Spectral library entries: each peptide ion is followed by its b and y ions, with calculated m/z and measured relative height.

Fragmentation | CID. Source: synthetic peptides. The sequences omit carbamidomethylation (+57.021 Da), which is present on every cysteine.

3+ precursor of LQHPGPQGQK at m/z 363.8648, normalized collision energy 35
-----
138.089 = 1 "y2++"
147.113 = 1 "y1"
166.600 = 1 "y3++"
190.108 = 1 "b3++"
230.629 = 1 "y4++"
242.150 = 3 "b2"
267.145 = 4 "b5++"
275.171 = 1 "y2"
279.156 = 11 "y5++"
332.193 = 6 "y3"
356.193 = 100 "y7++"
379.209 = 35 "b3"
408.212 = 1 "b8++"
424.722 = 22 "y8++"
460.251 = 2 "y4"
472.241 = 3 "b9++"
476.262 = 1 "b4"
488.752 = 14 "y9++"
533.283 = 4 "b5"
557.304 = 4 "y5"
614.326 = 2 "y6"
630.336 = 1 "b6"
711.378 = 3 "y7"
758.394 = 1 "b7"
815.416 = 1 "b8"
-----

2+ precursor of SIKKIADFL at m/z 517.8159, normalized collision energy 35
-----
201.123 = 18 "b2"
229.160 = 1 "b4++"
279.170 = 54 "y2"
321.221 = 1 "b6++"
329.218 = 3 "b3"
353.710 = 1 "y6++"
378.734 = 12 "b7++"
394.197 = 4 "y3"
417.758 = 79 "y7++"
452.269 = 59 "b8++"
457.313 = 9 "b4"
465.234 = 5 "y4"
474.300 = 13 "y8++"
570.397 = 25 "b5"
578.318 = 5 "y5"
641.434 = 34 "b6"
706.413 = 45 "y6"
756.461 = 67 "b7"
834.508 = 100 "y7"
903.530 = 19 "b8"
947.592 = 1 "y8"
-----

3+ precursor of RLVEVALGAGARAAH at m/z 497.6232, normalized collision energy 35
-----
156.077 = 5 "y1"
185.134 = 1 "b3++"
227.114 = 1 "y2"
263.148 = 1 "y5++"
270.192 = 1 "b2"
291.659 = 2 "y6++"
298.151 = 1 "y3"
299.190 = 1 "b5++"
327.178 = 5 "y7++"
334.708 = 5 "b6++"
355.688 = 14 "y8++"
369.261 = 1 "b3"
391.250 = 2 "b7++"
412.230 = 8 "y9++"
419.761 = 4 "b8++"
447.749 = 2 "y10++"
454.252 = 3 "y4"
455.279 = 2 "b9++"
497.283 = 1 "y11++"
498.303 = 1 "b4"
519.309 = 1 "b11++"
525.289 = 4 "y5"
561.804 = 1 "y12++"
582.311 = 21 "y6"
597.359 = 14 "b12++"
597.372 = 14 "b5"
611.339 = 1 "y13++"
632.878 = 5 "b13++"
653.348 = 8 "y7"
667.881 = 1 "y14++"
668.396 = 100 "b14++"
668.409 = 100 "b6"
710.369 = 28 "y8"
781.493 = 7 "b7"
823.453 = 3 "y9"
838.515 = 8 "b8"
894.490 = 1 "y10"
909.552 = 1 "b9"
966.573 = 1 "b10"
1037.610 = 1 "b11"
1122.601 = 1 "y12"
-----

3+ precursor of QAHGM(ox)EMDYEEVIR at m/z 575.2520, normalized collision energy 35
-----
169.085 = 1 "b3++"
175.119 = 8 "y1"
200.103 = 1 "b2"
271.113 = 2 "b5++"
288.203 = 18 "y2"
323.182 = 3 "y5++"
337.162 = 2 "b3"
387.271 = 28 "y3"
394.183 = 2 "b4"
401.155 = 11 "b7++"
404.714 = 18 "y6++"
458.668 = 38 "b8++"
462.227 = 5 "y7++"
516.314 = 56 "y4"
540.200 = 70 "b9++"
541.219 = 11 "b5"
592.269 = 2 "y9++"
604.721 = 39 "b10++"
645.357 = 100 "y5"
669.242 = 31 "b11++"
670.261 = 4 "b6"
718.776 = 25 "b12++"
762.827 = 5 "y12++"
775.319 = 16 "b13++"
798.345 = 2 "y13++"
801.302 = 4 "b7"
808.420 = 17 "y6"
916.329 = 12 "b8"
923.447 = 13 "y7"
1054.487 = 1 "y8"
1079.392 = 2 "b9"
1183.530 = 1 "y9"
1208.435 = 1 "b10"
1337.477 = 1 "b11"
1387.587 = 1 "y11"
1436.546 = 1 "b12"
-----

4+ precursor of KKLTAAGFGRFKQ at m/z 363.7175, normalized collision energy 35
-----
129.102 = 2 "b2++"
138.089 = 1 "y2++"
147.076 = 7 "y1"
157.781 = 1 "b4+++"
181.460 = 1 "b5+++"
193.452 = 1 "y4+++"
205.139 = 2 "b6+++"
212.459 = 1 "y5+++"
224.146 = 1 "b7+++"
236.168 = 1 "b4++"
261.482 = 2 "y6+++"
271.687 = 4 "b5++"
273.169 = 1 "b8+++"
275.171 = 1 "y2"
280.489 = 3 "y7+++"
289.674 = 14 "y4++"
292.176 = 1 "b9+++"
304.168 = 25 "y8+++"
307.205 = 3 "b6++"
318.185 = 6 "y5++"
327.847 = 10 "y9+++"
335.716 = 2 "b7++"
344.210 = 5 "b10+++"
370.281 = 2 "b3"
391.719 = 15 "y6++"
393.233 = 6 "b11+++"
399.224 = 3 "y11+++"
409.250 = 1 "b8++"
420.230 = 100 "y7++"
422.240 = 2 "y3"
435.931 = 22 "b12+++"
437.761 = 1 "b9++"
441.923 = 19 "y12+++"
455.748 = 95 "y8++"
471.329 = 2 "b4"
491.267 = 21 "y9++"
541.791 = 1 "y10++"
542.366 = 3 "b5"
578.341 = 1 "y4"
589.346 = 1 "b11++"
598.333 = 2 "y11++"
613.403 = 1 "b6"
635.362 = 1 "y5"
653.393 = 1 "b12++"
782.431 = 1 "y6"
839.452 = 1 "y7"
-----

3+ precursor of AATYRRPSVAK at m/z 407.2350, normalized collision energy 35
-----
143.081 = 2 "b2"
147.113 = 8 "y1"
159.113 = 1 "y3++"
218.150 = 2 "y2"
244.129 = 1 "b3"
251.155 = 1 "y5++"
282.150 = 1 "b5++"
317.218 = 2 "y3"
329.206 = 6 "y6++"
360.201 = 19 "b6++"
407.193 = 1 "b4"
407.256 = 1 "y7++"
452.243 = 6 "b8++"
488.788 = 4 "y8++"
501.303 = 23 "y5"
501.778 = 23 "b9++"
537.296 = 100 "b10++"
539.312 = 15 "y9++"
563.294 = 1 "b5"
574.830 = 9 "y10++"
657.404 = 1 "y6"
719.395 = 1 "b6"
813.505 = 1 "y7"
816.448 = 1 "b7"
1002.548 = 1 "b9"
-----

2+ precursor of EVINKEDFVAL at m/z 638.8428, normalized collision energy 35
-----
203.139 = 13 "y2"
229.118 = 8 "b2"
302.207 = 10 "y3"
342.202 = 2 "b3"
357.195 = 1 "b6++"
411.224 = 1 "y7++"
414.709 = 1 "b7++"
449.276 = 3 "y4"
456.245 = 2 "b4"
468.245 = 6 "y8++"
488.243 = 4 "b8++"
524.787 = 4 "y9++"
537.777 = 31 "b9++"
564.303 = 22 "y5"
573.295 = 64 "b10++"
584.340 = 3 "b5"
693.345 = 2 "y6"
713.383 = 2 "b6"
821.440 = 3 "y7"
828.410 = 3 "b7"
935.483 = 7 "y8"
975.478 = 100 "b8"
1048.567 = 8 "y9"
1074.547 = 34 "b9"
1145.584 = 4 "b10"
1147.636 = 1 "y10"
-----

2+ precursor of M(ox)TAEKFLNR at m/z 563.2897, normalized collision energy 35
-----
175.119 = 6 "y1"
249.090 = 33 "b2"
275.161 = 1 "y4++"
289.136 = 16 "b5++"
289.162 = 16 "y2"
320.127 = 9 "b3"
339.208 = 6 "y5++"
402.246 = 36 "y3"
403.730 = 9 "y6++"
419.212 = 1 "b7++"
439.248 = 29 "y7++"
449.170 = 16 "b4"
476.234 = 1 "b8++"
489.772 = 11 "y8++"
549.314 = 100 "y4"
577.265 = 3 "b5"
677.409 = 75 "y5"
724.333 = 8 "b6"
806.452 = 55 "y6"
837.417 = 6 "b7"
877.489 = 49 "y7"
951.460 = 7 "b8"
978.537 = 6 "y8"
-----